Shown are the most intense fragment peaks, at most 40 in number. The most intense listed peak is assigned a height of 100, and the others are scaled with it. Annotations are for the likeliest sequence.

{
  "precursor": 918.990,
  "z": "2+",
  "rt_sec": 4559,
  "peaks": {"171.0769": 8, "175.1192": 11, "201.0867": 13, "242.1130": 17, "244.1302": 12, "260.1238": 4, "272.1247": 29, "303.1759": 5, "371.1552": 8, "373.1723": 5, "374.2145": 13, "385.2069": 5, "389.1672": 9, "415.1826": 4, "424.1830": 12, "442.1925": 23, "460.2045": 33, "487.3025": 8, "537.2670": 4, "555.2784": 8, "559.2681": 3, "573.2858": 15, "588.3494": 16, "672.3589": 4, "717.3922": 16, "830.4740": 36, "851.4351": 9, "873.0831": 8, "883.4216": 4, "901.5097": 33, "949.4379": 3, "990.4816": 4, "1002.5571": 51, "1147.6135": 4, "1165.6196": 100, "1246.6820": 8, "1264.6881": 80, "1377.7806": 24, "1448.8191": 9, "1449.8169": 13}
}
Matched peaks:
y1 175.1192
y2 303.1759
y3 374.2145
y4 487.3025
y5 588.3494
y6 717.3922
y7 830.4740
y8 901.5097
y9 1002.5571
y10 1165.6196
y11 1264.6881
y12 1377.7806
y13 1448.8191
b3 260.1238
b4 389.1672
b5 460.2045
b6 573.2858
b7 672.3589
y10-H2O 1147.6135
y11-H2O 1246.6820
b2-H2O 171.0769
b3-H2O 242.1130
b4-H2O 371.1552
b5-H2O 442.1925
b6-H2O 555.2784
int. AE 201.0867
int. AEA 272.1247
int. TAEA 373.1723
int. AEAI 385.2069
y13 isotope 1449.8169
ID: STAEAIVYTALETLAQR
ID confidence: 0.99
Molecular formula: C80H133N21O28; Calculated monoisotopic mass: 1835.9629 Da; Share of listed intensity explained: 91%; Backbone bonds with an ion: 14 of 16; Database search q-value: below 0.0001; Measured neutral mass: 1835.965 Da

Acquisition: Cleaved with trypsin. Fragmentation was carried out by HCD, with Q Exactive HF as the instrument.